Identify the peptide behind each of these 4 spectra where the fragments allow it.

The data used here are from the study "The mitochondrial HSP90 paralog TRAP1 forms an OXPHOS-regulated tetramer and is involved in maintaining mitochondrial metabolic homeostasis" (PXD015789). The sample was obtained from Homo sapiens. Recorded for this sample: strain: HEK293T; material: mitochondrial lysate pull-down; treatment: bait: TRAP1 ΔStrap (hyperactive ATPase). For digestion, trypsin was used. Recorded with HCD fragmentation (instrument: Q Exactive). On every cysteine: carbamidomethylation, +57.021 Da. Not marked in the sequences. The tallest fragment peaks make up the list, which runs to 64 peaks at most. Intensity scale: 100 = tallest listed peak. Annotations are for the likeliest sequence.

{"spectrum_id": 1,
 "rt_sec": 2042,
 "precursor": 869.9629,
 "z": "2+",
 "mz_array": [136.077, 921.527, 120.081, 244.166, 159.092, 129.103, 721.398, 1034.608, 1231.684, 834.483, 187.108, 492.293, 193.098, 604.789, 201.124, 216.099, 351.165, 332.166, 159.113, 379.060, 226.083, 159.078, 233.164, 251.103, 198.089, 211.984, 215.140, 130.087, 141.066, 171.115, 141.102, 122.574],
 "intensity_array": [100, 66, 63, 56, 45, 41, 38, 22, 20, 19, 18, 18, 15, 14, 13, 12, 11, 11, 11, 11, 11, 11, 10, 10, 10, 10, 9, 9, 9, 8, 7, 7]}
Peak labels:
  492.29 y4
  721.40 y6 +TQ
  834.48 y7 +L
  1034.61 y9 +LS
  187.11 b2 +VS
  1231.68 y11-CH4SO
  159.11 a2
  120.08 immonium F
Proposed peptide: VSGSINM[Oxidation]LSLTQGLFR - high, 90%

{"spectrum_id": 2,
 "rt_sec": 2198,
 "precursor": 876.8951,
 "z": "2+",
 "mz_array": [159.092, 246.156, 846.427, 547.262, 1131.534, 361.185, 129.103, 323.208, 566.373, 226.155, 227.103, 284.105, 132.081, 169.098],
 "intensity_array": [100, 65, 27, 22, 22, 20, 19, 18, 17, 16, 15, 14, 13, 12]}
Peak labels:
  246.16 y2 +AR
  361.19 y3 +D
  547.26 y4 +W
  846.43 y6 +WI
  159.09 immonium W
Proposed peptide: SGLWNM[Oxidation]SDWIWDAR - high, 90%

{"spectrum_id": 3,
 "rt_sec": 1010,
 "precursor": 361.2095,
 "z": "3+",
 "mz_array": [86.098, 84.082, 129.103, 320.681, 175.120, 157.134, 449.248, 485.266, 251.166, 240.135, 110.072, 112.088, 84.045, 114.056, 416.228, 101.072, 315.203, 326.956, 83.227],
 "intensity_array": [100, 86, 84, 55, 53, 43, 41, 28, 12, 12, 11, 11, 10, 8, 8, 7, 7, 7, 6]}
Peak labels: none made
Proposed peptide: unknown

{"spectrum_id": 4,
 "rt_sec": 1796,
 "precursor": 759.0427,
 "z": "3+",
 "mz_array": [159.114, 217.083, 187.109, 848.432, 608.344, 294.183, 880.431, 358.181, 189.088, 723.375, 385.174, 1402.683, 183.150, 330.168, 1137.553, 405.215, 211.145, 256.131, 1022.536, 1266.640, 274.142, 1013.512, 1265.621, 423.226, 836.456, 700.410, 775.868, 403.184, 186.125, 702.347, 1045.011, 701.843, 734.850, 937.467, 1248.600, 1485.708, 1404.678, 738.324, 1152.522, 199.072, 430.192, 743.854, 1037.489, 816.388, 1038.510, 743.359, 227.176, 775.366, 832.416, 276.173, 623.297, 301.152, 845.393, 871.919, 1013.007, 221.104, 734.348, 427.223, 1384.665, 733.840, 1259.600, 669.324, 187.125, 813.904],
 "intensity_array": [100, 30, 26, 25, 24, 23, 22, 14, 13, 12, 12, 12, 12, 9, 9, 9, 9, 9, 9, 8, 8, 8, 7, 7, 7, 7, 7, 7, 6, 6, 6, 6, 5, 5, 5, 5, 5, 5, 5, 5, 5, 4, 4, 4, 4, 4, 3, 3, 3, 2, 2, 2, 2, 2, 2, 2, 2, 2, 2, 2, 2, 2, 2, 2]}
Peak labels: none made
Proposed peptide: no reliable match